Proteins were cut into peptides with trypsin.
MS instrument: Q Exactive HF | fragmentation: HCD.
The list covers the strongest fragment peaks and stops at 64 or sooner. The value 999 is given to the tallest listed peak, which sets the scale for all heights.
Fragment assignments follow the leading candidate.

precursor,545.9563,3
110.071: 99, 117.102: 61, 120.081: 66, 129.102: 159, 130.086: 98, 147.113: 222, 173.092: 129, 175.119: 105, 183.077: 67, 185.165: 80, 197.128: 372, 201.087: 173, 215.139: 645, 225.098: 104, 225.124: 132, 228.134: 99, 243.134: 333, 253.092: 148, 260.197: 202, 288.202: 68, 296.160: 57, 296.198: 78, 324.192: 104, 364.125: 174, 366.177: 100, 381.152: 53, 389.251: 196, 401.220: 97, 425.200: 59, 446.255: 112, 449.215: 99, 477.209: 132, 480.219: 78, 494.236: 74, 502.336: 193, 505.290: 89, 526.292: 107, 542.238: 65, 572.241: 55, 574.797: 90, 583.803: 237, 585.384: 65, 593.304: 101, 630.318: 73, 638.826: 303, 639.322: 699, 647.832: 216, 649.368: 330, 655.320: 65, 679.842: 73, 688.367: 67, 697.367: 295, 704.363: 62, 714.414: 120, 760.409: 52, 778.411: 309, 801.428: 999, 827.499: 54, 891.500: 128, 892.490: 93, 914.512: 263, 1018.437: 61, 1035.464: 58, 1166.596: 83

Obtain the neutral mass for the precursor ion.
1634.847 Da, which is the difference m/z − 1.00728 multiplied by 3.

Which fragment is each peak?
801.428 y(7)
639.322 y(11)-NH3++
215.139 a(2)
243.134 b(2)
697.367 y(12)++
914.512 y(8)
583.803 y(10)++
147.113 y(1)
647.832 y(11)++
260.197 y(2)
129.102 y(1)-H2O
253.092 int(N[Deamidated]H)
225.124 b(2)-H2O
526.292 y(9)++
225.098 int(N[Deamidated]H-CO)
324.192 b(3)-H2O
366.177 int(N[Deamidated]HL)
110.071 imm H
228.134 int(VQ)
130.086 y(1)-NH3
401.220 y(7)++
1166.596 y(10)
480.219 int(VQN[Deamidated]H)
494.236 int(QN[Deamidated]HL)
655.320 int(PNC[Carbamidomethyl]AVL)
542.238 int(PNC[Carbamidomethyl]AV)
381.152 int(QN[Deamidated]H)

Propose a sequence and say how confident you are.
ELVQN[Deamidated]HLPNC[Carbamidomethyl]AVLK (secure, 98%)

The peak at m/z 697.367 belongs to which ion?
m/z 697.367 is assigned as y(12)++, that is, the last 12 residues (VQNHLPNCAVLK), charge 2+.

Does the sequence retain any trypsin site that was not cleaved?
It has none.

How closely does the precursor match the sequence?
Against the calculated m/z of 545.9556, the error is +1.2 ppm.

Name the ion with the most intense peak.
Assignment for m/z 801.428: y(7), i.e. the last 7 residues (PNCAVLK), charge 1+.